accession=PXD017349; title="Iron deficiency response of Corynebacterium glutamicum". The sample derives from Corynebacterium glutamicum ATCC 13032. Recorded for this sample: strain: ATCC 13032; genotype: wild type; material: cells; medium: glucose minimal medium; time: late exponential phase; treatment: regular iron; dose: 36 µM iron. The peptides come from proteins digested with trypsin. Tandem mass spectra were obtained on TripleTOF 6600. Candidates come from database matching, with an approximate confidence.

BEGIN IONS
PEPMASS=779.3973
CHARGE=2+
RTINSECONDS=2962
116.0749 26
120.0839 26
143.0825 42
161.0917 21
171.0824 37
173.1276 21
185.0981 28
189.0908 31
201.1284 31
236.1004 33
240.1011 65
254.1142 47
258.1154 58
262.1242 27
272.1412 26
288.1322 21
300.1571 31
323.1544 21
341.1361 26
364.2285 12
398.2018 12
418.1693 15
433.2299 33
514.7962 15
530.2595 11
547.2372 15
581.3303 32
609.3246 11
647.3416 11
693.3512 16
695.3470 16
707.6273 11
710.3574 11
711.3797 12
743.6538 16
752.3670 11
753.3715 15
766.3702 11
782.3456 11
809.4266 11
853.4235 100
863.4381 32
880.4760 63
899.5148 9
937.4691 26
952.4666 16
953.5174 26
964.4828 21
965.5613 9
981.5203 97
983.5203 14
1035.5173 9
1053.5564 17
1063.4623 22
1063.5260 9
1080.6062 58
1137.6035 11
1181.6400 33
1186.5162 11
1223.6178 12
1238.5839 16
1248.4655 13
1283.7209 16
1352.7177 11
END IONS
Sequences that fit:
- STSTTVTGIEMFRK (90%)
Modified residues: none
Molecular formula: C66H112N18O23S
Theoretical neutral mass: 1556.7868 Da
Precursor error: -4.4 ppm
Cleavages seen: 7 of 13
Protein's organism: Corynebacterium glutamicum
Order not fixed by the main ion series: S1-T2, S3-T4, G8-I9, M11-K14
Matched peaks:
120.0839: imm. F
161.0917: a2+
189.0908: b2+
300.1571: internal GIE
581.3303: y4+
693.3512: y5-NH3+
710.3574: y5+
863.4381: y7-NH3+
880.4760: y7+
964.4828: y8-NH3+
981.5203: y8+
1080.6062: y9+
1181.6400: y10+
1352.7177: y12-NH3+